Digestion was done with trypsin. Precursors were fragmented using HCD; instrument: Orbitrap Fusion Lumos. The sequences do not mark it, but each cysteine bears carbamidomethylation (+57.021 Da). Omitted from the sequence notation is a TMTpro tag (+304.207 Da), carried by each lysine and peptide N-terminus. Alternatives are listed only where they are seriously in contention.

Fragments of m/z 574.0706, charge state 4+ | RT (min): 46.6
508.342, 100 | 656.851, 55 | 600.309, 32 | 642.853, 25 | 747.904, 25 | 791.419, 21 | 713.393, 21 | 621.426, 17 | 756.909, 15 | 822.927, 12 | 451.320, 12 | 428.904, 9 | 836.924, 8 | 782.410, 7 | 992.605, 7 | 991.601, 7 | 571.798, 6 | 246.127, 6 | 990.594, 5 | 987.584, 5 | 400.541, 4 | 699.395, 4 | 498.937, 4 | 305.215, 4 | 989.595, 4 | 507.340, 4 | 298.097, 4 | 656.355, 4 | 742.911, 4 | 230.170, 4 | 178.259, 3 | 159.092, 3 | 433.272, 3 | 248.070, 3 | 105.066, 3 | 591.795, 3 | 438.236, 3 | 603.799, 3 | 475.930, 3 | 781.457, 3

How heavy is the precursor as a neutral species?
2292.253 Da, where the mass equals 4 times (m/z − 1.00728).

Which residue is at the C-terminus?
Lysine, written K.

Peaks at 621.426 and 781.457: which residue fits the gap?
A difference of 160.031 is observed; it matches cysteine (C) with carbamidomethylation, residue mass 160.031.

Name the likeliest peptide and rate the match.
QASHREEGILSCIGK (prob. 0.99)

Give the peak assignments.
internal SC: 248.070
tag ion: 305.215
b8+++: 400.541
b1: 433.272
b9+++: 438.236
y1: 451.320
b10+++: 475.930
y2: 508.342
b7++: 571.798
b8-NH3++: 591.795
b8++: 600.309
y3: 621.426
b9++: 656.851
b10++: 713.393
b11-H2O++: 747.904
b11++: 756.909
y4: 781.457
b12++: 836.924

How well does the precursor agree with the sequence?
The calculated m/z equals 574.0699; accordingly, the error equals +1.2 ppm.